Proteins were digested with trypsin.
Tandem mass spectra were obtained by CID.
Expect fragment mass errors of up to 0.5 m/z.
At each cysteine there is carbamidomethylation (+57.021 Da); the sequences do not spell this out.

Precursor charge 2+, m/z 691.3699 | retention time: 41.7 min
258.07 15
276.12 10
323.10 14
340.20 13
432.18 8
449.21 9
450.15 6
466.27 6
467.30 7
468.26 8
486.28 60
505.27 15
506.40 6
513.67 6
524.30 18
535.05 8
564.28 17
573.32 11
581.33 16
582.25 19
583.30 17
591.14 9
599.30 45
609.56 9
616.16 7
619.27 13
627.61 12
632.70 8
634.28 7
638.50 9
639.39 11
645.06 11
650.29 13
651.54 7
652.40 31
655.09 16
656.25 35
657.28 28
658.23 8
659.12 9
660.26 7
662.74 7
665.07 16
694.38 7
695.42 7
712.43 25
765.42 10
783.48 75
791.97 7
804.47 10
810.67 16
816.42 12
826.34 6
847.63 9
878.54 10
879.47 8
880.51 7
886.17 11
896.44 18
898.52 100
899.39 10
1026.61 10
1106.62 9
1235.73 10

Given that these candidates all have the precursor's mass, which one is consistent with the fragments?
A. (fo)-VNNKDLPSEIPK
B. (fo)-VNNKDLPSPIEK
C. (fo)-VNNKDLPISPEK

Which one? B, (fo)-VNNKDLPSPIEK.

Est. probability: 0.90
Marked peaks:
m/z 898.52: y8
m/z 783.48: y7
m/z 486.28: y4
m/z 599.30: b5
m/z 652.40: y6-H2O
m/z 712.43: b6
m/z 582.25: b5-NH3
m/z 896.44: b8
m/z 581.33: b5-H2O
m/z 258.07: y2-H2O
m/z 573.32: y5
m/z 1235.73: b11
m/z 878.54: b8-H2O
m/z 276.12: y2
m/z 899.39: y8 M+1
m/z 1026.61: y9
m/z 1106.62: b10
m/z 468.26: y4-H2O
m/z 467.30: b4-NH3
m/z 694.38: b6-H2O
m/z 466.27: b4-H2O